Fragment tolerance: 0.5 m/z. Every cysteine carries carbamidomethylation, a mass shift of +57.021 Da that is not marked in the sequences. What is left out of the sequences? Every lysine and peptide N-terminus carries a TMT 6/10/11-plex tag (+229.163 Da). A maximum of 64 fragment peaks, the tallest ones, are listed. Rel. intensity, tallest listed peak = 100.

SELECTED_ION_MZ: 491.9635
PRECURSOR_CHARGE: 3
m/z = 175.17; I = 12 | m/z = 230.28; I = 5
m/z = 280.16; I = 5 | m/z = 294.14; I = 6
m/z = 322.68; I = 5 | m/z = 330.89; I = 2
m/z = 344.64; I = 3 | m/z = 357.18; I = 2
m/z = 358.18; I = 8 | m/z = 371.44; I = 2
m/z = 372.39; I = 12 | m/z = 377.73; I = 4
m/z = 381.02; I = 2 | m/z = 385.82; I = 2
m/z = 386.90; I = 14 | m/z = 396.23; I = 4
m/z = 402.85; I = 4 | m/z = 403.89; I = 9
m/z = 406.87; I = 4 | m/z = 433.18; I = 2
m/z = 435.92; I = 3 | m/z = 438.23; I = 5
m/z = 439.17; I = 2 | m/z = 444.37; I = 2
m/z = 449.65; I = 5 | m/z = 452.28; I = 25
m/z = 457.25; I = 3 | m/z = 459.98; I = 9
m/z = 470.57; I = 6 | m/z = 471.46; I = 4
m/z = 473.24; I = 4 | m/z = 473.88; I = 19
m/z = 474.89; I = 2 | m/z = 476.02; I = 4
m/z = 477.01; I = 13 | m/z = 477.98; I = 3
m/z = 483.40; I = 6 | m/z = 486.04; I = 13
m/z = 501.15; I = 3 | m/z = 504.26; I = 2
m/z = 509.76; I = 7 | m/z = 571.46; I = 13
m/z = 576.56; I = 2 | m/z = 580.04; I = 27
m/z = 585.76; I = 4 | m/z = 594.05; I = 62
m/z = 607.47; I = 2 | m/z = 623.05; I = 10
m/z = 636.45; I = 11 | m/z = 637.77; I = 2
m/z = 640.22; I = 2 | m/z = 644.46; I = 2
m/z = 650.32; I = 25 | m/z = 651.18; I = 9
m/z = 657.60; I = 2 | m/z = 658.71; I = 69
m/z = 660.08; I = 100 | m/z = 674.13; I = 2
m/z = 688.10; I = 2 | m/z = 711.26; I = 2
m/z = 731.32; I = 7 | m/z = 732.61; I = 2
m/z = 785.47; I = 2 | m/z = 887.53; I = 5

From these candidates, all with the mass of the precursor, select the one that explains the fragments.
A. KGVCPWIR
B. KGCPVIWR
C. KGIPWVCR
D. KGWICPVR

A, namely KGVCPWIR. The matched b and y ions number 14 for A, 10 for B, 7 for C and 8 for D.

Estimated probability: 0.99
Peak identities:
mz,ion
175.17,y_1
372.39,b_3^2
444.37,y_7^2
452.28,b_4^2
457.25,y_3-NH3
486.04,precursor-H2O^3
571.46,y_4
594.05,b_6^2
650.32,b_7^2
731.32,y_5
887.53,y_7